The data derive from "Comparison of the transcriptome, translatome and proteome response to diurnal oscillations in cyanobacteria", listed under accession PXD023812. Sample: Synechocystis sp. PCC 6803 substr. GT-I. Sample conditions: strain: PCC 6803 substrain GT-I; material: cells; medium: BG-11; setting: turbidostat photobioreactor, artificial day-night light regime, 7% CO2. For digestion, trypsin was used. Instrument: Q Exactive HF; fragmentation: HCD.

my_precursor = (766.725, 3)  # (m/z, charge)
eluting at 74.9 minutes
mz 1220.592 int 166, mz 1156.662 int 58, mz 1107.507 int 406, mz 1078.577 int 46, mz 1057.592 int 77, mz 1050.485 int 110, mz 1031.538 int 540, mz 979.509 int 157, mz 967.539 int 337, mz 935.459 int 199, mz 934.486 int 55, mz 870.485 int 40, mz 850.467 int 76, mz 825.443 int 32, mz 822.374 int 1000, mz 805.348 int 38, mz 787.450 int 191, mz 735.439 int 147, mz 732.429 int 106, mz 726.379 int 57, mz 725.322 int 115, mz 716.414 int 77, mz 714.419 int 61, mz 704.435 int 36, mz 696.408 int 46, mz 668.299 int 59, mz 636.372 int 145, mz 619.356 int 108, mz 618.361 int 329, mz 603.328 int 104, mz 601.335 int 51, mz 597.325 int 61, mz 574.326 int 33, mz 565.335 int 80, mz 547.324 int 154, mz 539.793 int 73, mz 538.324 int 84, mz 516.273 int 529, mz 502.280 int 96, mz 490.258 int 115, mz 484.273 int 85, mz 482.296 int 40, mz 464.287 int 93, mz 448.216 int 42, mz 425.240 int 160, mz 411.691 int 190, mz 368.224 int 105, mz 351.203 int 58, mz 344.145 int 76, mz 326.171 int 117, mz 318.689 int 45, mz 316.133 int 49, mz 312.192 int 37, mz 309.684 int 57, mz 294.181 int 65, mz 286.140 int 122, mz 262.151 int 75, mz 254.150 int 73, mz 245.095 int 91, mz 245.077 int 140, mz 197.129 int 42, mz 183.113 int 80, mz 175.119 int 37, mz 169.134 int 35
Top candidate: [+26.0157]-VGAPLTAVDEVLGDLPGGYGESR (medium)
Measured neutral mass: 2297.153 Da
Peak assignments: 822.374 is y8+, 1107.507 is y11+, 618.361 is b7-H2O+, 935.459 is y9+, 411.691 is y8++, 1220.592 is y12+, 979.509 is b10+, 547.324 is b6-H2O+, 735.439 is b8+, 636.372 is b7+, 245.077 is internal-DE, 286.140 is internal-AVD, 326.171 is internal-DLP, 725.322 is y7+, 1050.485 is y10+, 464.287 is b5+, 183.113 is b2+, 565.335 is b6+, 344.145 is internal-VDE, 850.467 is b9+, 262.151 is y2+, 254.150 is b3+, 294.181 is internal-PLT-H2O, 597.325 is internal-PLTAVD, 668.299 is y6+, 351.203 is b4+, 1078.577 is b11+, 448.216 is y4+, 482.296 is internal-PLTAV, 805.348 is y8-NH3+, 175.119 is y1+, 312.192 is internal-PLT